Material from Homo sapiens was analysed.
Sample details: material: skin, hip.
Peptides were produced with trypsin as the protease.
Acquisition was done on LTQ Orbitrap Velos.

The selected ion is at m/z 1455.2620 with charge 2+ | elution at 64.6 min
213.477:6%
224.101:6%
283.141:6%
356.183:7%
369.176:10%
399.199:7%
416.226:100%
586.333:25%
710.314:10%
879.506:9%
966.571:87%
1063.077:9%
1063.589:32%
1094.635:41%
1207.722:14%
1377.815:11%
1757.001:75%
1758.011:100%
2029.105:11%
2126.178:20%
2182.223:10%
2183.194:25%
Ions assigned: 416.226 -> y4, 586.333 -> y6 +GL, 966.571 -> y10, 1094.635 -> y12 +GA, 1207.722 -> y13 +L, 1377.815 -> y15 +GL, 1757.001 -> y19, 1063.077 -> y23++, 2182.223 -> y24 +G, 399.199 -> y4-NH3, 224.101 -> b3-H2O, 710.314 -> b9-H2O, 283.141 -> internal GPQ, 369.176 -> internal PP[Oxidation]GT, 1758.011 -> y19 13C
Potential peptides:
  GPSGEAGTAGPP[Oxidation]GTPGPQGLLGAPGILGLPGSR - 35%
  other - 65%
Neutral mass: 2908.509 Da